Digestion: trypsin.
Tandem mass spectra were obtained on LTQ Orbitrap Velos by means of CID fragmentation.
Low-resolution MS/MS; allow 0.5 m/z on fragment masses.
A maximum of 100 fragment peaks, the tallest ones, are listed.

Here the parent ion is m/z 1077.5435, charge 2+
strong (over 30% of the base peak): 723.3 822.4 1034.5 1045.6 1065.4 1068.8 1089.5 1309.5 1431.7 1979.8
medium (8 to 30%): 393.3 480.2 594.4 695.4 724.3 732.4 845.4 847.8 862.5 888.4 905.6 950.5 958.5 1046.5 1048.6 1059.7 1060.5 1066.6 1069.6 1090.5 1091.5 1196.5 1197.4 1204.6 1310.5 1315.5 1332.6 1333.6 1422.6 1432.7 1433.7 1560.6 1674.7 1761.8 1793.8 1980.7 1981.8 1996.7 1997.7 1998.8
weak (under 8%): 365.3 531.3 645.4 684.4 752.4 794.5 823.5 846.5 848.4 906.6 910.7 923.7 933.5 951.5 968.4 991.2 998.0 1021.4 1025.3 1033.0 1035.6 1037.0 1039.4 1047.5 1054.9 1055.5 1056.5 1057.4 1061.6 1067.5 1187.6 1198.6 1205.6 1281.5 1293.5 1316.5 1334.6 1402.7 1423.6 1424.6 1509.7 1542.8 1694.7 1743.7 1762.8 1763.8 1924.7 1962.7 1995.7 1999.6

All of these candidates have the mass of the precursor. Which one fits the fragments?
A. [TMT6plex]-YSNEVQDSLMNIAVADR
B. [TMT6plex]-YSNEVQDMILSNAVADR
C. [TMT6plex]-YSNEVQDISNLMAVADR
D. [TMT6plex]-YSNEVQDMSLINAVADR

B; [TMT6plex]-YSNEVQDMILSNAVADR.

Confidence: 0.99
Peak annotations: 531.3 is y(5), 732.4 is y(7), 845.4 is y(8), 958.5 is y(9), 1089.5 is y(10), 1204.6 is y(11), 1332.6 is y(12), 1431.7 is y(13), 1560.6 is y(14), 1674.7 is y(15), 1761.8 is y(16), 393.3 is b(1), 480.2 is b(2), 594.4 is b(3), 723.3 is b(4), 822.4 is b(5), 950.5 is b(6), 1065.4 is b(7), 1196.5 is b(8), 1309.5 is b(9), 1422.6 is b(10), 1509.7 is b(11), 1694.7 is b(13), 1793.8 is b(14), 1979.8 is b(16), 1315.5 is y(12)-NH3, 1542.8 is y(14)-H2O, 1743.7 is y(16)-H2O, 933.5 is b(6)-NH3, 1048.6 is b(7)-NH3, 365.3 is a(1), 794.5 is a(5), 1281.5 is a(9), 1068.8 is precursor-H2O^2, 724.3 is b(4) M+1, 823.5 is b(5) M+1, 846.5 is y(8) M+1, 951.5 is b(6) M+1, 1066.6 is b(7) M+1, 1090.5 is y(10) M+1, 1197.4 is b(8) M+1, 1205.6 is y(11) M+1, 1310.5 is b(9) M+1, 1316.5 is y(12)-NH3 M+1, 1333.6 is y(12) M+1, 1423.6 is b(10) M+1, 1432.7 is y(13) M+1, 1762.8 is y(16) M+1, 1980.7 is b(16) M+1